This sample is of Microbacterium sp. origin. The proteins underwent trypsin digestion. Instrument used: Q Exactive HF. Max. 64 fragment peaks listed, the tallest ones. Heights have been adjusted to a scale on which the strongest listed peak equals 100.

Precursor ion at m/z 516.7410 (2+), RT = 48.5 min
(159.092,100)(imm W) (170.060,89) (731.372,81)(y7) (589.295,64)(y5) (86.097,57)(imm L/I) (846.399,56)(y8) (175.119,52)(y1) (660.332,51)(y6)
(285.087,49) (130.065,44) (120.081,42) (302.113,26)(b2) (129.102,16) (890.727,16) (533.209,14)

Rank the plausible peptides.
WDAAGEIDR
Certainty: 99%

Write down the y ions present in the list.
y1, y5, y6, y7 and y8.